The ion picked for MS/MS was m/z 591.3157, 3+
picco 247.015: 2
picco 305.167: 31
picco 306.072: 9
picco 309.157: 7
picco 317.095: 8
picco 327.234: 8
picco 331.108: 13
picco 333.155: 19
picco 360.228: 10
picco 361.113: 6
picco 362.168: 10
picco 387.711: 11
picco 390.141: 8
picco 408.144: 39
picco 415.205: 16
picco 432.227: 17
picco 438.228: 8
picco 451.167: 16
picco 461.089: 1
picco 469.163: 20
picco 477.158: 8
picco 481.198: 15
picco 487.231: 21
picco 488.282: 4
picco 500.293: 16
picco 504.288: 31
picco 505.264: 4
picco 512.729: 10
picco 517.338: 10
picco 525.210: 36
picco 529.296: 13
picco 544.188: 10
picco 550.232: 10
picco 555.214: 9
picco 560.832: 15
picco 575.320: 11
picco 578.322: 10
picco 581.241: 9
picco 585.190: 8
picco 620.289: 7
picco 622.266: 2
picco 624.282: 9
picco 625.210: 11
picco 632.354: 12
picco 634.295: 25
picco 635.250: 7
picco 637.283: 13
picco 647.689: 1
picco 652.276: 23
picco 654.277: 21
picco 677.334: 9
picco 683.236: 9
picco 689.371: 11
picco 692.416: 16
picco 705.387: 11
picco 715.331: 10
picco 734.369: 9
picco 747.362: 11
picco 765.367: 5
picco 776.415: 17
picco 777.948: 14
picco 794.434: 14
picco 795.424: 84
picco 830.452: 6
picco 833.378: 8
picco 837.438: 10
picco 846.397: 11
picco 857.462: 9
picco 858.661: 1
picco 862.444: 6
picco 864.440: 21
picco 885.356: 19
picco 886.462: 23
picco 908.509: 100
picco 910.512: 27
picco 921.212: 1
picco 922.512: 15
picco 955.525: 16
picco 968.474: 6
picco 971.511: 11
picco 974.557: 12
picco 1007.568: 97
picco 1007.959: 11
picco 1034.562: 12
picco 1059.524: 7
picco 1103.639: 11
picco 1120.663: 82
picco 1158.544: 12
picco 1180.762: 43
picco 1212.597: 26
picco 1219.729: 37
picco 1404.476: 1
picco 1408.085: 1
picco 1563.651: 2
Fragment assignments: 517.338 y4; 632.354 y5; 795.424 y6; 908.509 y7; 1007.568 y8; 504.288 y8(2+); 1120.663 y9; 560.832 y9(2+); 1219.729 y10; 652.276 b7; 765.367 b8; 864.440 b9; 1103.639 y9-17; 317.095 b4-18; 747.362 b8-18; 624.282 a7; 333.155 int GGAF; 360.228 int FVL
Suggested sequence: GM[+31.9898]GGAFVLVLYDEIKK, 30% / GM[+31.9898]GGAFVLVLYDELKK, 10% / none of these, 60%
These differ only by I and L, which have the same mass.
Precursor neutral mass: 1770.925 Da

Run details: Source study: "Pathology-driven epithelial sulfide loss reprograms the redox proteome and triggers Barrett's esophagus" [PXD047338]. Organism: Homo sapiens. Conditions of this sample: material: esophageal biopsy. The peptides result from digestion with trypsin. MS instrument: timsTOF Pro 2.